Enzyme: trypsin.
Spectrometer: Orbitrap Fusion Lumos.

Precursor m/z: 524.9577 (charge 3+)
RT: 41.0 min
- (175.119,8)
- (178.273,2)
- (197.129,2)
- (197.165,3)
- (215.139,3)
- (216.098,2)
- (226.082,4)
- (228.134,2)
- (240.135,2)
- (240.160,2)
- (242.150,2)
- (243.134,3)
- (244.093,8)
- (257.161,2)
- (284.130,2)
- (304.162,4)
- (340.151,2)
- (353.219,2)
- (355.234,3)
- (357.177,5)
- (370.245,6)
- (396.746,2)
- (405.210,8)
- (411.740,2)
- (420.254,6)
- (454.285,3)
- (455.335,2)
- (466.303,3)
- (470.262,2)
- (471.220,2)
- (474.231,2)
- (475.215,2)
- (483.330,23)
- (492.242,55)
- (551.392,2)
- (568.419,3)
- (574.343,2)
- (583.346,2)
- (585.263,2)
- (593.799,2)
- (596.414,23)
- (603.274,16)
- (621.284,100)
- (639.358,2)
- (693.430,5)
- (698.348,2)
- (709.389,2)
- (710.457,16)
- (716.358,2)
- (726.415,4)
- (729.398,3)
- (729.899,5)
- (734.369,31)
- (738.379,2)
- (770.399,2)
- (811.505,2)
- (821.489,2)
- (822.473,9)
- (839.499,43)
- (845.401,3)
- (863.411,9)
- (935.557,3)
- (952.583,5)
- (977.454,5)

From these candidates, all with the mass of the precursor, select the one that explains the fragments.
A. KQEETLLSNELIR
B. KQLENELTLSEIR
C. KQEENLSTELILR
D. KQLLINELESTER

Option: D; peptide: KQLLINELESTER. Looking at matched b and y ions, we get 2 for A, 3 for B, 2 for C and 16 for D.

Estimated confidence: 99%
Peak labels:
* 175.119 = y1
* 215.139 = internal EL-CO
* 216.098 = internal NE-CO
* 226.082 = internal NE-H2O
* 228.134 = internal IN
* 240.135 = b2-NH3
* 242.150 = internal QL
* 243.134 = internal EL
* 244.093 = internal NE
* 257.161 = b2
* 304.162 = y2
* 353.219 = b3-NH3
* 355.234 = internal QLL
* 357.177 = internal INE
* 370.245 = b3
* 405.210 = y3
* 411.740 = b7-NH3^2+
* 420.254 = b7^2+
* 455.335 = a4
* 466.303 = b4-NH3
* 470.262 = internal LINE
* 474.231 = y4-H2O
* 475.215 = y4-NH3
* 483.330 = b4
* 492.242 = y4
* 568.419 = a5
* 593.799 = y10-NH3^2+
* 596.414 = b5
* 603.274 = y5-H2O
* 621.284 = y5
* 693.430 = b6-NH3
* 710.457 = b6
* 716.358 = y6-H2O
* 734.369 = y6
* 811.505 = a7
* 821.489 = b7-H2O
* 822.473 = b7-NH3
* 839.499 = b7
* 845.401 = y7-H2O
* 863.411 = y7
* 935.557 = b8-NH3
* 952.583 = b8
* 977.454 = y8